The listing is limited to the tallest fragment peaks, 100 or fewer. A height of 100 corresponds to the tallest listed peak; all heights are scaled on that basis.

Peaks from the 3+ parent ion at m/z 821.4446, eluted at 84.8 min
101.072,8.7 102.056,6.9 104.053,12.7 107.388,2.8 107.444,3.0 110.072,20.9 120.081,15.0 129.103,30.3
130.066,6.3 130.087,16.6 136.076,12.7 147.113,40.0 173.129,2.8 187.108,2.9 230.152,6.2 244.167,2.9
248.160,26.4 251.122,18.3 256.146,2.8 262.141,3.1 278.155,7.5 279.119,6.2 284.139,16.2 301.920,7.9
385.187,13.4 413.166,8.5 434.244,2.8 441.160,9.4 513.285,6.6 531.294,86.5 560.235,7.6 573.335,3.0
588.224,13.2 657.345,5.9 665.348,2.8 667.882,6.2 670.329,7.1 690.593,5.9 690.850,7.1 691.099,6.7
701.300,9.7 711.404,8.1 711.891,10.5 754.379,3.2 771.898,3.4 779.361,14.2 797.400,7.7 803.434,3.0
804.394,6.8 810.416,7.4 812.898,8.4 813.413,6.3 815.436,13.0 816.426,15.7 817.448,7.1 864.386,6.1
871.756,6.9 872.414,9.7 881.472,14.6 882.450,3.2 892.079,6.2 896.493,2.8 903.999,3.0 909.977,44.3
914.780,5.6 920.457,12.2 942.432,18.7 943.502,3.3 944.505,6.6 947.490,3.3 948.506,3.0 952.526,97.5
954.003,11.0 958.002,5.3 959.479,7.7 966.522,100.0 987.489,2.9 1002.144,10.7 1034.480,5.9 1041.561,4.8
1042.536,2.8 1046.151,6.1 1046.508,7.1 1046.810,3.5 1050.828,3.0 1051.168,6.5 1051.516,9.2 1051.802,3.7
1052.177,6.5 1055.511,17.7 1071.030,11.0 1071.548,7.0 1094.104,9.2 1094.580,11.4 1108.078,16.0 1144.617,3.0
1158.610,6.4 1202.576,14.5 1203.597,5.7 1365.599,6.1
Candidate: (+42.01)-SRSRQPPLVTGISPNEGIPWTK [90%]
Monoisotopic mass: 2461.3078 Da
Explained intensity: 41%
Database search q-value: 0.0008
Observed mass: 2461.312 Da
Residues whose order the peaks leave open: S1-Q5, P6-I12, P14-E16
Peaks accounted for:
imm(Q)	101.072
a1+	102.056
y1-H2O+	129.103
y1-NH3+	130.087
y1+	147.113
y2-H2O+	230.152
y2+	248.160
internal PWT	385.187
y3+	434.244
y4-H2O+	513.285
y4+	531.294
b5+	657.345
b12++	667.882
b13++	711.404
y7-NH3+	813.413
precursor-H2O+++	815.436
b16++	881.472
b17++	909.977
b18-NH3++	958.002
b18++	966.522
b20++	1108.078
b21++	1158.610

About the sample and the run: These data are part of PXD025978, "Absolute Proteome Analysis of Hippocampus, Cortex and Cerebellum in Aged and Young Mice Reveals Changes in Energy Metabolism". The biological material was derived from Mus musculus. Sample details: strain: C57BL/10J; extract: SDS lysate, MED FASP LysC and trypsin digest. Digestion enzyme: trypsin. MS instrument: Q Exactive HF | fragmentation: HCD.